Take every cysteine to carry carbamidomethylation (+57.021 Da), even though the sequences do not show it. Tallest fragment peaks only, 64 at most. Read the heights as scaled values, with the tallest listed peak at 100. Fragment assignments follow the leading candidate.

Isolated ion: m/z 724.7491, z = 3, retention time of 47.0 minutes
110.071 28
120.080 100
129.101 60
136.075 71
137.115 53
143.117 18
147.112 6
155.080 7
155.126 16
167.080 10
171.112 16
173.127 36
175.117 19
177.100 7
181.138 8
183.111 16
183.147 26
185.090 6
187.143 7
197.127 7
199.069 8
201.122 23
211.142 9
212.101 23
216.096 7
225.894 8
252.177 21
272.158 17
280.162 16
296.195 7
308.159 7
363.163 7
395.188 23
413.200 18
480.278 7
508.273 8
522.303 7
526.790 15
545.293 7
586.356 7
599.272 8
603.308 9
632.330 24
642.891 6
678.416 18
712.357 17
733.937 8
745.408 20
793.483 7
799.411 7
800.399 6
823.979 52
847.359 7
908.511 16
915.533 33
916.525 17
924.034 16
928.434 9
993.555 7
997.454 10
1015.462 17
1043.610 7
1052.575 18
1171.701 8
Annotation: 136.075 immonium Y, 175.117 y1, 185.090 a2, 272.158 internal LSA, 308.159 b3-H2O, 363.163 internal YQA, 395.188 b4-H2O, 413.200 b4, 508.273 b5-H2O, 522.303 y10++, 545.293 y5, 586.356 y11++, 632.330 y6, 642.891 y12++, 678.416 y13++, 733.937 y14-NH3++, 745.408 y7, 823.979 y15++, 924.034 y17++, 1043.610 y10, 1171.701 y11
First choice: [Gln->pyro-Glu]-QTLSIYQALKKGLLSAEVAR
Match probability: 0.99
Molecular formula: C98H166N26O29; Calculated mass: 2171.2314 Da; Intensity explained: 32%; Backbone bonds with an ion: 11 of 19; Neutral mass: 2171.225 Da; Residues whose order the peaks leave open: Q1-L3, Y6-Q7, K11-L13, A16-A19

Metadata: The sample analysed here came from Homo sapiens. The sample: material: primary proximal tubular epithelial cells; method: SILAC spike-in (heavy reference), Q Exactive. MS2 fragmentation method: HCD.